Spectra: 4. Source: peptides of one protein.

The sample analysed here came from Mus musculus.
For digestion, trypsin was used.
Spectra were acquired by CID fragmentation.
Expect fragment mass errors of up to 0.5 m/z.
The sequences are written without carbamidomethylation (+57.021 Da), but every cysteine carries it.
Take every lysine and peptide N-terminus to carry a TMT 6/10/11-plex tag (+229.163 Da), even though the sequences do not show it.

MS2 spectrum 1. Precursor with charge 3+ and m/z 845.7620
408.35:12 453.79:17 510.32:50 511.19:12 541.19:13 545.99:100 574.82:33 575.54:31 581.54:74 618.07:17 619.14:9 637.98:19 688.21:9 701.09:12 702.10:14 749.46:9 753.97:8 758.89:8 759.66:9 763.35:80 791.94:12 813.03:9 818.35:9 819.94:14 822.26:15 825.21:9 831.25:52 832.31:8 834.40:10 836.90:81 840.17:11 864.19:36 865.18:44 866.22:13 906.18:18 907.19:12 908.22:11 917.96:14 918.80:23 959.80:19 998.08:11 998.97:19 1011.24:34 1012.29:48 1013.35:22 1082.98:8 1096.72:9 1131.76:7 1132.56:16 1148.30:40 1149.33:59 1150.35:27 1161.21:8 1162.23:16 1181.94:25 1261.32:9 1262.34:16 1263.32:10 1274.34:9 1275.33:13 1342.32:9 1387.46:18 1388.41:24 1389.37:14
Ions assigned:
* 541.19 = y5
* 701.09 = y6 +C
* 864.19 = y7 +Y
* 1011.24 = y8 +F
* 1148.30 = y9 +H
* 574.82 = y9++
* 1261.32 = y10 +I
* 688.21 = y11++ +L
* 758.89 = y13++ +AA
* 959.80 = y17++
* 618.07 = b4
* 906.18 = b7 +GCA
* 1161.21 = b10 +LAA
* 581.54 = b10++
* 1274.34 = b11 +L
* 1387.46 = b12 +I
* 763.35 = b13++ +H
* 836.90 = b14++ +F
* 917.96 = b15++ +Y
* 998.08 = b16++ +C
* 1131.76 = b19++ +PAV
* 907.19 = b7 isotope
Candidate sequences:
* DGTDGCALAALIHFYCPAVVR: very high, 99%

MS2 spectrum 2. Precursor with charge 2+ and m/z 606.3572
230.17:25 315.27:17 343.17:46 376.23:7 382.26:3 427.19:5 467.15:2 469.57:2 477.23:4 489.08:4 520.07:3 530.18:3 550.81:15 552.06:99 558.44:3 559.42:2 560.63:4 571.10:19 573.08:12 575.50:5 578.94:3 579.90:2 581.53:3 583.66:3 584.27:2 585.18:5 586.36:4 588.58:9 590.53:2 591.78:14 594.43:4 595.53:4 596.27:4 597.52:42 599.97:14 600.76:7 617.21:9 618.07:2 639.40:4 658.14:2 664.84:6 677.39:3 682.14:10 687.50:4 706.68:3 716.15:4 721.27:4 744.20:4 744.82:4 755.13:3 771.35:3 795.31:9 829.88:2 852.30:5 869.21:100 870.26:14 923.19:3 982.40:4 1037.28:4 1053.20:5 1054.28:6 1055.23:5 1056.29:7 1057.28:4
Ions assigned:
* 530.18 = y4
* 658.14 = y6 +GA
* 869.21 = y8 +PN
* 343.17 = b1 +L
* 682.14 = b5
* 795.31 = b6 +L
* 1037.28 = b8 +QN
* 852.30 = y8-NH3
* 315.27 = a1
* 597.52 = precursor-H2O++
* 870.26 = y8 isotope
Candidate sequences:
* LPNGALQNR: high, 95%

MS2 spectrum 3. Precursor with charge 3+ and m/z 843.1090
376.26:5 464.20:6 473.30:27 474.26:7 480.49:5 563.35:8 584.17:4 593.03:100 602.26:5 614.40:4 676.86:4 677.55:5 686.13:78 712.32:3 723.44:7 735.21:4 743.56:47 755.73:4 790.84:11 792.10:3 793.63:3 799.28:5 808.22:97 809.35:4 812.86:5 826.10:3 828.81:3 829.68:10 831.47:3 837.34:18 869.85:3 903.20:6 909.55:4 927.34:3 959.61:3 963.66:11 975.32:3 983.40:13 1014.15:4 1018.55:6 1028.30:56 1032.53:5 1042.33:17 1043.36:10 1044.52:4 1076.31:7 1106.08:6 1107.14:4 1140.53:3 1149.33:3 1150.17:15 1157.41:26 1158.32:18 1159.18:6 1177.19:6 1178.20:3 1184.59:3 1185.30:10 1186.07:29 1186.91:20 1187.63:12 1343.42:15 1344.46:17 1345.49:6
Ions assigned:
* 376.26 = y1 +K
* 473.30 = y2 +P
* 602.26 = y3 +E
* 959.61 = y4 +K
* 1184.59 = y6 +PQ
* 593.03 = y6++
* 686.13 = y8++ +GE
* 743.56 = y9++ +D
* 829.68 = y11++ +GD
* 983.40 = y13++ +CF
* 1032.53 = y14++ +V
* 1106.08 = y15++ +F
* 464.20 = b2 +SF
* 563.35 = b3 +V
* 723.44 = b4 +C
* 927.34 = b6 +FG
* 1042.33 = b7 +D
* 1157.41 = b8 +D
* 1343.42 = b10 +GE
* 963.66 = b13++ +PQK
* 1028.30 = b14++ +E
* 837.34 = precursor-H2O+++
* 474.26 = y2 isotope
* 1043.36 = b7 isotope
* 1158.32 = b8 isotope
Candidate sequences:
* SFVCFGDDGEPQKEPK: very high, 99%

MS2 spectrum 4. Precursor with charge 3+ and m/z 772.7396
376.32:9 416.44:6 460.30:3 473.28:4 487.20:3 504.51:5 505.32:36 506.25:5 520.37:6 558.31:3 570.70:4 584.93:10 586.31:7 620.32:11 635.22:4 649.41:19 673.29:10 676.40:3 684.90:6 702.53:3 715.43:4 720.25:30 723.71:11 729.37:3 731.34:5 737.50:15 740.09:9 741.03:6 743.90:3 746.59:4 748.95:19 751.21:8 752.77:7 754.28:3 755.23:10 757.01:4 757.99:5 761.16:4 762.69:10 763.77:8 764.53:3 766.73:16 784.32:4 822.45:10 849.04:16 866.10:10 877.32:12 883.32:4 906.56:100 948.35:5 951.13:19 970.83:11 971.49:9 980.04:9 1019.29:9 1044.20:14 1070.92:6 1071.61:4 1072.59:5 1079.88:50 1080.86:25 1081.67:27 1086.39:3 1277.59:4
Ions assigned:
* 376.32 = y1 +K
* 505.32 = y2 +E
* 620.32 = y3 +D
* 877.32 = y6 +GAE
* 948.35 = y7 +A
* 1019.29 = y8 +A
* 1277.59 = y10 +EE
* 822.45 = y13++ +PLR
* 866.10 = y14++ +S
* 951.13 = y16++ +GI
* 473.28 = b3 +GEG
* 586.31 = b4 +I
* 673.29 = b5 +S
* 883.32 = b7 +PL
* 520.37 = b8++ +R
* 584.93 = b9++ +E
* 649.41 = b10++ +E
* 684.90 = b11++ +A
* 720.25 = b12++ +A
* 748.95 = b13++ +G
* 784.32 = b14++ +A
* 849.04 = b15++ +E
* 906.56 = b16++ +D
* 970.83 = b17++ +E
* 487.20 = y2-H2O
* 731.34 = y4-H2O
* 740.09 = b13-H2O++
* 766.73 = precursor-H2O+++
* 506.25 = y2 isotope
Candidate sequences:
* GEGISPLREEAAGAEDEK: very high, 99%

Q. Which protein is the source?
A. Calmodulin-regulated spectrin-associated protein 2 (Camsap2, Q8C1B1).

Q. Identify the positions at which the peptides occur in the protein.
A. DGTDGCALAALIHFYCPAVVR (240-260), LPNGALQNR (504-512), GEGISPLREEAAGAEDEK (780-797), SFVCFGDDGEPQKEPK (1002-1017).

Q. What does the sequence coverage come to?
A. Sequence coverage is 4% (64 of 1461 residues).